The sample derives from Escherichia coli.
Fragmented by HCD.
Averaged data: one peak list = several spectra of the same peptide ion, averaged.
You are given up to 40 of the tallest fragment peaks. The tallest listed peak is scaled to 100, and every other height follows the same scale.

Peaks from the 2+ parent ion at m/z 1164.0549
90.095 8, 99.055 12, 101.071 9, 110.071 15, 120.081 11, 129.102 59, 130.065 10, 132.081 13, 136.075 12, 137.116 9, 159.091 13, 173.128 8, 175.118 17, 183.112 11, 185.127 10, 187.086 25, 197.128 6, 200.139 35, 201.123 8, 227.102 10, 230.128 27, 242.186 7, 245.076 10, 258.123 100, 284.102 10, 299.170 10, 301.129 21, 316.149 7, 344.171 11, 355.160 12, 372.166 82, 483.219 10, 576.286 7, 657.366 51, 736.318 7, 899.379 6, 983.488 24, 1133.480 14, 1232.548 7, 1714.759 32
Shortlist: {"AWNIKPEQQVSFYC(cam)GTGWR": 0.99}
Modified residues: carbamidomethylation on C14
Elemental formula: C106H151N29O29S
Intensity explained: 55%
Bonds covered: 9 of 18
From protein: Thiosulfate sulfurtransferase YnjE (ynjE, P78067)
Position in protein: 372-390
Order not shown by the fragments: A1-W2, I4-K5, P6-Q9, S11-F12, G15-W18
Peak annotations:
175.12,y1
576.29,y5
736.32,y6
899.38,y7
1133.48,y9
1232.55,y10
1714.76,y14
258.12,b2
372.17,b3
230.13,a2
344.17,a3
227.10,internal-PE
242.19,internal-IK
301.13,internal-WN
355.16,internal-PEQ
483.22,internal-PEQQ
101.07,Imm-Q
120.08,Imm-F
136.08,Imm-Y
159.09,Imm-W